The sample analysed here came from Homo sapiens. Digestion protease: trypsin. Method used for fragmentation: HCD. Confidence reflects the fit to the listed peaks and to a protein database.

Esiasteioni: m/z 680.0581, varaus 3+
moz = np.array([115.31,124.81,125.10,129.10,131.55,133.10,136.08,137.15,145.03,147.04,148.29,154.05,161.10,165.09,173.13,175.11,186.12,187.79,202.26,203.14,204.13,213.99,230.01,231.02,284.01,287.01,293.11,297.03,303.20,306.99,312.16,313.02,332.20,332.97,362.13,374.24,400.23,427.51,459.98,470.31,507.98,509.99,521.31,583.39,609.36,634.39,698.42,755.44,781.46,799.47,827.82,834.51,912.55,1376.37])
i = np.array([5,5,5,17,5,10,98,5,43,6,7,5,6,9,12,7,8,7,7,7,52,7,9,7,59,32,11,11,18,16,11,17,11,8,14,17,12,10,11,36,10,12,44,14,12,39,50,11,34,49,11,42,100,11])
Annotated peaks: 912.55: b8, 136.08: Y immonium, 204.13: y2, 698.42: b6, 799.47: b7, 521.31: y5, 834.51: y8, 634.39: y6, 470.31: b4, 781.46: b7-H2O, 303.20: y3, 129.10: y1-H2O, 374.24: y4, 583.39: b5, 400.23: b7^2+, 293.11: internal YE, 186.12: y2-H2O
Matches: {"RSILLDTLYESIIFAVGK": "99%"}
Modifications: none
Matched intensity: 59%
Bonds covered: 11 of 17
From protein: Uncharacterized protein C8orf74 (C8orf74, Q6P047)
Protein positions: 41-58
Measured neutral mass: 2037.152 Da
Order taken from the database: R1-L4, Y9-E10, S11-I12, G17-K18